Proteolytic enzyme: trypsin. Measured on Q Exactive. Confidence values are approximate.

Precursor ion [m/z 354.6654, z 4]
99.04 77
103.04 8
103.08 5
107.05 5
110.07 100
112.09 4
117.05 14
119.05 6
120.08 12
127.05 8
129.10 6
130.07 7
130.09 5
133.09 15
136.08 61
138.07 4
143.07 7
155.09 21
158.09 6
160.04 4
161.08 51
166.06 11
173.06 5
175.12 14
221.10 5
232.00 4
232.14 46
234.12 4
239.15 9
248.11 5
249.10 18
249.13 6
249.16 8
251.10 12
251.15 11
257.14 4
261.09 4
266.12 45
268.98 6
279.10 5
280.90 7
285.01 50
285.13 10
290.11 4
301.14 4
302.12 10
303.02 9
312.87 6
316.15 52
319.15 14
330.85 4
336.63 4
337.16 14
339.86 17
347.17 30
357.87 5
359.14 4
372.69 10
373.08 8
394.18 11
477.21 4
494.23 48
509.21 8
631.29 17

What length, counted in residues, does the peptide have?
12 residues long.

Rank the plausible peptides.
HQAGDYIHFN(+0.98)GR, 0.99

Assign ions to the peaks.
110.07: immonium H
136.08: immonium Y
316.15: y5^2+
494.23: y4
232.14: y2
266.12: b2
347.17: y3
249.10: b2-17
631.29: y5
175.12: y1
319.15: b3-18
337.16: b3
251.10: internal DY-28
120.08: immonium F
251.15: internal IH
394.18: b4
372.69: y6^2+
285.13: internal HF
509.21: b5
158.09: y1-17
173.06: internal GD
248.11: b2-18
279.10: internal DY
477.21: y4-17
112.09: immonium R-17
257.14: internal HF-28